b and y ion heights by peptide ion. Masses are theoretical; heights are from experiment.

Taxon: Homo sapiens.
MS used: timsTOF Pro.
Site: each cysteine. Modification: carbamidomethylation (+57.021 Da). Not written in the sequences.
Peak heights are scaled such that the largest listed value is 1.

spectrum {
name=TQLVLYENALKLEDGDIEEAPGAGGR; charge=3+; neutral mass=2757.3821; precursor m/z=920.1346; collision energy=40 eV
peak_mz | Relative | annotation
---: | ---: | ---:
230.114 | 0.51 | b2
343.198 | 0.45 | b3
442.266 | 0.38 | b4
514.273 | 1.00 | y6
536.257 | 0.57 | y11++
555.350 | 0.37 | b5
585.310 | 0.24 | y7
714.353 | 0.46 | y8
743.344 | 0.18 | y15++
758.424 | 0.44 | b13++
843.396 | 0.53 | y9
899.453 | 0.53 | y18++
901.962 | 0.47 | b16++
956.480 | 0.37 | y10
958.504 | 0.73 | b17++
1020.995 | 0.63 | y20++
1023.026 | 0.28 | b18++
1071.506 | 0.43 | y11
1102.527 | 0.44 | y21++
1128.528 | 0.15 | y12
1145.620 | 0.28 | b10
1159.069 | 0.77 | y22++
1208.603 | 0.43 | y23++
1265.145 | 0.55 | y24++
}

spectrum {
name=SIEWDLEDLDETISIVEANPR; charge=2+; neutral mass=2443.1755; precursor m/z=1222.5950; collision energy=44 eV
peak_mz | Relative | annotation
---: | ---: | ---:
272.172 | 1.00 | y2
457.252 | 0.81 | y4
586.294 | 0.42 | y5
685.363 | 0.69 | y6
744.356 | 0.62 | b6
798.447 | 0.58 | y7
873.399 | 0.30 | b7
885.479 | 0.50 | y8
998.563 | 0.29 | y9
1571.791 | 0.29 | y14
}

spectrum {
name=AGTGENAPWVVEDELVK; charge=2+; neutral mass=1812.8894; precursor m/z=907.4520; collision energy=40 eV
peak_mz | Relative | annotation
---: | ---: | ---:
416.178 | 0.56 | b5
601.258 | 0.56 | b7
603.335 | 0.47 | y5
732.377 | 0.56 | y6
831.446 | 1.00 | y7
930.514 | 0.71 | y8
983.458 | 0.29 | b10
1082.526 | 0.55 | b11
1213.646 | 0.27 | y10
}

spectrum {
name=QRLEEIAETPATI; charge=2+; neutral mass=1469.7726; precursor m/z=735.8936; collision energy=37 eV
peak_mz | Relative | annotation
---: | ---: | ---:
401.239 | 1.00 | y4
502.287 | 0.83 | y5
656.336 | 0.99 | b5
702.367 | 0.63 | y7
769.420 | 0.70 | b6
840.457 | 0.22 | b7
969.500 | 0.86 | b8
1070.548 | 0.38 | b9
1238.638 | 0.39 | b11
}

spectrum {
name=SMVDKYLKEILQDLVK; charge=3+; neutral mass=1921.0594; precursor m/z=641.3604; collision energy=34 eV
peak_mz | Relative | annotation
---: | ---: | ---:
474.292 | 0.10 | y4
602.351 | 0.76 | y5
715.435 | 0.67 | y6
724.333 | 0.83 | b6
745.453 | 0.80 | y12++
802.967 | 0.46 | y13++
837.417 | 0.51 | b7
852.501 | 0.75 | y14++
918.021 | 1.00 | y15++
957.562 | 0.54 | y8
1085.656 | 0.71 | y9
1198.741 | 0.23 | y10
}

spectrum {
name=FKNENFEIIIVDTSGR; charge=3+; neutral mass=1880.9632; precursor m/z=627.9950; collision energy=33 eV
peak_mz | Relative | annotation
---: | ---: | ---:
276.171 | 0.56 | b2
319.172 | 1.00 | y3
420.220 | 0.76 | y4
511.751 | 0.69 | b8++
535.247 | 0.79 | y5
633.299 | 0.66 | b5
634.315 | 0.79 | y6
747.400 | 0.55 | y7
780.367 | 0.49 | b6
860.484 | 0.29 | y8
909.410 | 0.72 | b7
973.568 | 0.85 | y9
1022.494 | 0.68 | b8
1135.578 | 0.21 | b9
1249.679 | 0.69 | y11
}

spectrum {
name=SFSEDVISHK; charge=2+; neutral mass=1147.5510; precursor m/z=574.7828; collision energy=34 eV
peak_mz | Relative | annotation
---: | ---: | ---:
371.204 | 0.71 | y3
484.288 | 1.00 | y4
583.356 | 0.39 | y5
698.383 | 0.41 | y6
827.426 | 0.13 | y7
914.458 | 0.26 | y8
}

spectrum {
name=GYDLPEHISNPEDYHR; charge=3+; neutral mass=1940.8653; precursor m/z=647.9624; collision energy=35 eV
peak_mz | Relative | annotation
---: | ---: | ---:
312.178 | 0.40 | y2
336.119 | 0.75 | b3
408.685 | 1.00 | y6++
449.203 | 0.54 | b4
475.241 | 0.52 | y3
590.268 | 0.55 | y4
634.294 | 0.48 | y10++
719.311 | 0.28 | y5
747.342 | 0.60 | y12++
816.363 | 0.56 | y6
930.406 | 0.26 | y7
1017.438 | 0.27 | y8
1130.522 | 0.43 | y9
1267.581 | 0.33 | y10
}

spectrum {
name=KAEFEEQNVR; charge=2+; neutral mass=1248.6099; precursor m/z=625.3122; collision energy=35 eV
peak_mz | Relative | annotation
---: | ---: | ---:
388.230 | 0.85 | y3
516.289 | 1.00 | y4
605.293 | 0.54 | b5
774.374 | 0.74 | y6
921.442 | 0.73 | y7
1050.485 | 0.10 | y8
}

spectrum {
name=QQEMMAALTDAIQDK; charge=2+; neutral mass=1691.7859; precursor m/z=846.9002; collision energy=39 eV
peak_mz | Relative | annotation
---: | ---: | ---:
257.124 | 0.71 | b2
262.140 | 1.00 | y2
386.167 | 0.66 | b3
390.198 | 0.90 | y3
517.208 | 0.66 | b4
574.320 | 0.61 | y5
689.346 | 0.63 | y6
719.285 | 0.76 | b6
790.322 | 0.65 | b7
790.394 | 0.66 | y7
903.406 | 0.39 | b8
903.478 | 0.41 | y8
974.515 | 0.76 | y9
1045.552 | 0.65 | y10
1119.481 | 0.08 | b10
1176.593 | 0.45 | y11
1307.633 | 0.37 | y12
1431.661 | 0.52 | b13
1436.676 | 0.54 | y13
}

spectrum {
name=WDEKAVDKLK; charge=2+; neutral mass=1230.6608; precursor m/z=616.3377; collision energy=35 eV
peak_mz | Relative | annotation
---: | ---: | ---:
630.288 | 0.85 | b5
673.424 | 0.50 | y6
729.357 | 0.66 | b6
801.519 | 1.00 | y7
844.384 | 0.43 | b7
930.562 | 0.69 | y8
972.479 | 0.08 | b8
}

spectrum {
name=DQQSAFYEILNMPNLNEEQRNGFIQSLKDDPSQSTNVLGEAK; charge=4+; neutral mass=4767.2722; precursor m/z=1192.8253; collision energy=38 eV
peak_mz | Relative | annotation
---: | ---: | ---:
459.183 | 0.52 | b4
530.221 | 0.64 | b5
615.820 | 1.00 | y12++
677.289 | 0.91 | b6
794.894 | 0.89 | y15++
840.352 | 0.57 | b7
851.436 | 0.56 | y16++
918.489 | 0.44 | y9
969.395 | 0.28 | b8
1082.479 | 0.47 | b9
1117.569 | 1.00 | y21++
1195.563 | 0.50 | b10
1230.632 | 0.23 | y12
1309.606 | 0.89 | b11
}